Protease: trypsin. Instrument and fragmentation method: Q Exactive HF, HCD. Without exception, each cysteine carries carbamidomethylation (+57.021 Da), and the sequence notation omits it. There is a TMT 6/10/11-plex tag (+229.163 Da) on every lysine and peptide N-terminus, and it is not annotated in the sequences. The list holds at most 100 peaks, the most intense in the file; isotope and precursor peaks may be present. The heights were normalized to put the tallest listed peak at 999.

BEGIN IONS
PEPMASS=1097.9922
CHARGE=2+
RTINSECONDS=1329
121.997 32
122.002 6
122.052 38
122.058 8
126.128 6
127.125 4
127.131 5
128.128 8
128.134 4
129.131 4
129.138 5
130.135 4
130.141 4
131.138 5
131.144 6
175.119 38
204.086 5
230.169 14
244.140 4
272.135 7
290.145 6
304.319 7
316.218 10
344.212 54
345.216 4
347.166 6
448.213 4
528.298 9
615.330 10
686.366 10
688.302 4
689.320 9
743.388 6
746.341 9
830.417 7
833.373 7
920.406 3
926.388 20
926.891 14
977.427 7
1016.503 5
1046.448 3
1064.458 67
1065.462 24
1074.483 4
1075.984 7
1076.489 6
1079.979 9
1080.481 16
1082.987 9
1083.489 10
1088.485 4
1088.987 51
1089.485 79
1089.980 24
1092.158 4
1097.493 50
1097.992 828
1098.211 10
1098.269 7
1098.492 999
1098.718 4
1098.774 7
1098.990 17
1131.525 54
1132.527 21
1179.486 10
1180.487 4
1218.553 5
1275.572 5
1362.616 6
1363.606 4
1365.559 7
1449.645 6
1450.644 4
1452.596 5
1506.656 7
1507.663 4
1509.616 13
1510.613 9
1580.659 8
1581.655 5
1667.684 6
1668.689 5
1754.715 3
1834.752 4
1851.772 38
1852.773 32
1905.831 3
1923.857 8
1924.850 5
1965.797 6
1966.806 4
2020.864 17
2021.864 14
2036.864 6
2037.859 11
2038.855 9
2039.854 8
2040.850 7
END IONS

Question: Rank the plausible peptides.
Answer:
1) NPSSAGSWN(deam)SGSSGPGSTGN(deam)R | secure, 99%

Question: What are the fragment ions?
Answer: 1098.492 precursor++ isotope; 1097.992 precursor++; 1089.485 precursor-NH3++; 1064.458 y12+; 1131.525 b9+; 344.212 b1+; 1088.987 precursor-H2O++; 1851.772 y20+; 175.119 y1+; 1852.773 y20+ isotope; 1065.462 y12+ isotope; 1089.980 precursor-NH3++ isotope; 1132.527 b9+ isotope; 926.388 y20++; 1098.990 precursor++ 2nd isotope; 2020.864 b20+; 230.169 whole tag; 2021.864 b20+ isotope; 926.891 y20++ isotope; 1509.616 y16+; 686.366 b5+; 1179.486 y13+; 316.218 a1+; 615.330 b4+; 746.341 y8+; 1510.613 y16+ isotope; 689.320 y7+; 528.298 b3+; 1580.659 y17+; 128.128 tag reporter; 977.427 y11+; 830.417 b7+; 1365.559 y14+; 272.135 y2-H2O+; 833.373 y9+; 1506.656 b14+; 290.145 y2+; 1362.616 b12+; 1449.645 b13+; 1667.684 y18+; 347.166 y3+; 743.388 b6+; 131.144 tag reporter; 126.128 tag reporter; 1668.689 y18+ isotope; 1452.596 y15+; 1016.503 b8+; 129.138 tag reporter; 131.138 tag reporter; 1581.655 y17+ isotope; 1218.553 b10+; 1275.572 b11+; 127.131 tag reporter; 130.141 tag reporter; 130.135 tag reporter; 448.213 y4+; 127.125 tag reporter; 129.131 tag reporter; 128.134 tag reporter; 1507.663 b14+ isotope; 1180.487 y13+ isotope; 345.216 b1+ isotope; 1450.644 b13+ isotope; 1834.752 y20-NH3+; 1754.715 y19+; 920.406 y10+; 1046.448 y12-H2O+; 1905.831 b19+

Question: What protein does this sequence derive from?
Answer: Fibrinogen alpha chain (FGA, P02671), residues 288 to 308.

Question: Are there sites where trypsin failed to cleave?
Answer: No site was missed.